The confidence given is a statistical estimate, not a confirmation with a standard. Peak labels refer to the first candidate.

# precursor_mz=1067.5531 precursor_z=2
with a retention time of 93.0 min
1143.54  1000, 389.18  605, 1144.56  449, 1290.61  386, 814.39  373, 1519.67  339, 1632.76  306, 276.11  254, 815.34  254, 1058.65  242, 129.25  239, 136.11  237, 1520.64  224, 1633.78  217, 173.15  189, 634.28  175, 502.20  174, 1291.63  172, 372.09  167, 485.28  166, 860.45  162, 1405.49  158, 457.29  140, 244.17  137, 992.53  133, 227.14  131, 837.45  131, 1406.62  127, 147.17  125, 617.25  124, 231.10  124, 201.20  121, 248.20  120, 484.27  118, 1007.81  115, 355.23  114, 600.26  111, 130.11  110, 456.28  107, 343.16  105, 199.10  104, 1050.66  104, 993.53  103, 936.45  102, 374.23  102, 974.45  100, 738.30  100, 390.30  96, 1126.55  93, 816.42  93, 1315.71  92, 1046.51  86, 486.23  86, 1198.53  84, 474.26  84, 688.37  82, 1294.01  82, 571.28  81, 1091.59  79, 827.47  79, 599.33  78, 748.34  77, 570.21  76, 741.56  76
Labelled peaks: 617.25 = y(5)+; 860.45 = y(7)+; 1046.51 = y(9)+; 1143.54 = y(10)+; 1290.61 = y(11)+; 1519.67 = y(13)+; 1632.76 = y(14)+; 276.11 = b(2)+; 389.18 = b(3)+; 502.20 = b(4)+; 599.33 = y(5)-H2O+; 600.26 = y(5)-NH3+; 1126.55 = y(10)-NH3+; 372.09 = b(3)-NH3+; 484.27 = b(4)-H2O+; 485.28 = b(4)-NH3+; 827.47 = b(7)-NH3+; 974.45 = b(8)-NH3+; 248.20 = a(2)+; 474.26 = a(4)+; 1058.65 = p-H2O++; 390.30 = b(3)+ iso1; 1144.56 = y(10)+ iso1; 1291.63 = y(11)+ iso1; 1520.64 = y(13)+ iso1; 1633.78 = y(14)+ iso1
Ranked matches:
1. QFLILNDFPSVNESINQR	confident
Modified residues: none
Formula: C95H148N26O30
Theoretical neutral mass: 2133.0855 Da
Precursor mass error: +2.9 ppm
Matched intensity: 55%
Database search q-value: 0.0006

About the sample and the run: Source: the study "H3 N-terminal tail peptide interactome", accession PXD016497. The biological source of the sample is Xenopus laevis. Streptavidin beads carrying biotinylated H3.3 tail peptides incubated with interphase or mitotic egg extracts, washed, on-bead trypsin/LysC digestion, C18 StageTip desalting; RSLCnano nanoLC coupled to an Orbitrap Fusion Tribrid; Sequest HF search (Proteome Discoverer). Recorded for this sample: material: egg extract; extract: biotinylated H3.3 N-terminal tail peptide pull-down, streptavidin beads. The digesting enzyme was trypsin. The technique used to fragment the peptides was HCD. Fragment masses are of low resolution, good to about 0.5 m/z.